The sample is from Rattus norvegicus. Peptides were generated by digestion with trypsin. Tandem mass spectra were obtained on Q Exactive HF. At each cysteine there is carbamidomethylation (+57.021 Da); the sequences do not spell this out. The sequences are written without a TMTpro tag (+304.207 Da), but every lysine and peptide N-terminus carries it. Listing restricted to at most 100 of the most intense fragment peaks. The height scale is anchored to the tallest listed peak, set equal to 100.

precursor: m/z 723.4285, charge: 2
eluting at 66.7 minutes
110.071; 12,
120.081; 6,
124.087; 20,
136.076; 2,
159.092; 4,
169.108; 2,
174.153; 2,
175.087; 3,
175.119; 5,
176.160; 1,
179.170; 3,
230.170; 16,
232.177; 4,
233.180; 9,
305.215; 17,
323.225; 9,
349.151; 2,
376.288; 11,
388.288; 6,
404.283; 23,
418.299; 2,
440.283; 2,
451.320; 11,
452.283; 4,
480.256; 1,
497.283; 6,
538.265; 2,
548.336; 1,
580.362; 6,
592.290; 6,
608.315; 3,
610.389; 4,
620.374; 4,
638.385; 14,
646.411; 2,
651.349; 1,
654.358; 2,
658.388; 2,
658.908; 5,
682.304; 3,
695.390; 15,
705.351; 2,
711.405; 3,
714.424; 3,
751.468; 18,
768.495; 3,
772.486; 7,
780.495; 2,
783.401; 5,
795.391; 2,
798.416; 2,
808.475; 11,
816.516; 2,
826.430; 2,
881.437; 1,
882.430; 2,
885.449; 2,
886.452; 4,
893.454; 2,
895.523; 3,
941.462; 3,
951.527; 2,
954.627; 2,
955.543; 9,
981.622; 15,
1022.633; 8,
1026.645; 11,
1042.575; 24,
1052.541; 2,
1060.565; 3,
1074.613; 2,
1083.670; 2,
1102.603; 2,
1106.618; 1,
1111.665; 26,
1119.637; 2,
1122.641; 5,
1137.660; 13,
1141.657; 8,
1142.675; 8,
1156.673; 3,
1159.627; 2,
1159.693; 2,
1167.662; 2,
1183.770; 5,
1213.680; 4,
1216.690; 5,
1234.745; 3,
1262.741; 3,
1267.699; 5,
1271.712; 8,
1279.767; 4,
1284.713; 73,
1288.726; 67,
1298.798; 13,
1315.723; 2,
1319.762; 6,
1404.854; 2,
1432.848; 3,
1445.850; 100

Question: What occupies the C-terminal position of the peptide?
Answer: Glutamate, i.e. E.

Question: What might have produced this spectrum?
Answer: {"VSFLKDE": "confident"}

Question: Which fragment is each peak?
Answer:
- 695.390: y3
- 808.475: y4
- 955.543: y5
- 1042.575: y6
- 404.283: b1
- 638.385: b3
- 751.468: b4
- 1183.770: b5
- 1298.798: b6
- 620.374: b3-H2O
- 376.288: a1
- 610.389: a3
- 714.424: precursor-H2O++
- 1445.850: precursor
- 780.495: int(SFLK)
- 120.081: Imm-F
- 305.215: tag ion

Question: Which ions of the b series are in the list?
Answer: b1, b3, b4, b5 and b6.